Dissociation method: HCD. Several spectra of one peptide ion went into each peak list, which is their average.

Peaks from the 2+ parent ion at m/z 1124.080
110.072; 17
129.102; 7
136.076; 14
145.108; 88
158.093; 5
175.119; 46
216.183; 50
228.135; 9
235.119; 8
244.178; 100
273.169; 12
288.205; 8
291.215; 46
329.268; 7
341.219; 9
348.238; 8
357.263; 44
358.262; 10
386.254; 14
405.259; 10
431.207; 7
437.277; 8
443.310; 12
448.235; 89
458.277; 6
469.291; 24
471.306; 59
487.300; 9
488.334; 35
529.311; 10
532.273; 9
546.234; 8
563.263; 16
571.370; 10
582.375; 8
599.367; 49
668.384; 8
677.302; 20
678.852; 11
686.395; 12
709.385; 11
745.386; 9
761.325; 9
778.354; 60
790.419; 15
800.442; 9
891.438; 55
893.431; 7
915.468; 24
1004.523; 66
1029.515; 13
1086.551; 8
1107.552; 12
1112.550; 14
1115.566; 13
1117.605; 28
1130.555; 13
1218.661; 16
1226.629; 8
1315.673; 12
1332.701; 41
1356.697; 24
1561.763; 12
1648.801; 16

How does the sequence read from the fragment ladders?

Taking the precursor at m/z 1124.080 with its charge of 2+, we get a neutral mass of 2246.145 Da.

The y series is read from the C-terminus and starts from water plus a proton (19.018):
y1 175.119: +156.101 = R
y2 288.205: +113.086 = L/I
y ion 448.235: +160.030 = a mass that would fit C + G
y ion 563.263: +115.028 = D
y ion 677.302: +114.039 = N
y ion 778.354: +101.052 = T
y ion 891.438: +113.084 = L/I
y ion 1004.523: +113.085 = L/I
y ion 1117.605: +113.082 = L/I
y ion 1218.661: +101.056 = T
y ion 1332.701: +114.040 = N
y ion 1561.763: +229.062 = a mass that would fit D + N
y ion 1648.801: +87.038 = S
MH+ minus the last y ion: 598.35 = residues left unassigned

b ladder, read from the N-terminal end, beginning with a proton (1.007):
b1 244.178: +243.171 = V with the terminal +144.10
b2 357.263: +113.085 = L/I
b3 471.306: +114.043 = N
b4 599.367: +128.061 = Q
b5 686.395: +87.028 = S
b6 800.442: +114.047 = N
b7 915.468: +115.026 = D
b8 1029.515: +114.047 = N
b9 1130.555: +101.040 = T

What the steps support is (+144.10)-VLNQSNDNTLLLTND<gap 160.030>LR; they leave the rest open. Mass does not tell L from I, so L stands for either.

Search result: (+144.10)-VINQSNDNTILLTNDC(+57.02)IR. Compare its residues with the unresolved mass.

C(+57.02) accounts for the 160.030 gap (calc. 160.031).
Total: 2246.145 Da calculated, 2246.145 Da from the precursor.

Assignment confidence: 99%
Peak annotations: 244.178 is b1; 448.235 is y3; 145.108 is cleaved tag; 1004.523 is y8; 778.354 is y6; 471.306 is b3; 891.438 is y7; 216.183 is a1; 599.367 is b4; 175.119 is y1; 357.263 is b2; 1332.701 is y11; 1117.605 is y9; 915.468 is b7; 677.302 is y5; 1218.661 is y10; 1648.801 is y14; 563.263 is y4; 1112.550 is b9-H2O; 1130.555 is b9; 1029.515 is b8; 1115.566 is prec-NH3++; 1561.763 is y13; 1315.673 is y11-NH3; 686.395 is b5; 443.310 is a3; 571.370 is a4; 358.262 is b2 isotope; 800.442 is b6; 761.325 is y6-NH3; 228.135 is IN internal; 546.234 is y4-NH3; 668.384 is b5-H2O; 1226.629 is b10-NH3; 288.205 is y2; 329.268 is a2; 431.207 is y3-NH3; 158.093 is y1-NH3